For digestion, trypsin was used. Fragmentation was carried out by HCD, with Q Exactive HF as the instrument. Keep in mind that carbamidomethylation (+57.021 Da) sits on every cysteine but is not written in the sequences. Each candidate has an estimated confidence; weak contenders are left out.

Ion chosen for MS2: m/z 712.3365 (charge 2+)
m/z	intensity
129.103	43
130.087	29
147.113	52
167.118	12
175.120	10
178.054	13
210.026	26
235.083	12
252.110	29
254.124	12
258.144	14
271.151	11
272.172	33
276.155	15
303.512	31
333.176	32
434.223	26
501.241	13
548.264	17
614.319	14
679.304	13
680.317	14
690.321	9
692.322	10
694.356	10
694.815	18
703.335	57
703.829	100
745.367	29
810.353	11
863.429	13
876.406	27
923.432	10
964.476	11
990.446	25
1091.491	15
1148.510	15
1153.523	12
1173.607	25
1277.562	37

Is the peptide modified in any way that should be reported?
No, none.

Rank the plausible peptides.
NRTELMMNTGEK
Estimated confidence: confident
Not ruled out: -

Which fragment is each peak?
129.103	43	y1-H2O
130.087	29	y1-NH3
147.113	52	y1
167.118	12	unknown
175.120	10	unknown
178.054	13	unknown
210.026	26	unknown
235.083	12	unknown
252.110	29	unknown
254.124	12	b2-NH3
258.144	14	y2-H2O
271.151	11	b2
272.172	33	unknown
276.155	15	y2
303.512	31	unknown
333.176	32	y3
434.223	26	y4
501.241	13	b4
548.264	17	y5
614.319	14	b5
679.304	13	y6
680.317	14	unknown
690.321	9	unknown
692.322	10	unknown
694.356	10	unknown
694.815	18	unknown
703.335	57	parent-H2O++
703.829	100	parent-NH3++
745.367	29	b6
810.353	11	y7
863.429	13	unknown
876.406	27	b7
923.432	10	y8
964.476	11	unknown
990.446	25	b8
1091.491	15	b9
1148.510	15	b10
1153.523	12	y10
1173.607	25	unknown
1277.562	37	b11

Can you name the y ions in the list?
y1, y2, y3, y4, y5, y6, y7, y8 and y10.

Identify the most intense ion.
m/z 703.829 is due to parent-NH3++, that is, the whole peptide after loss of ammonia.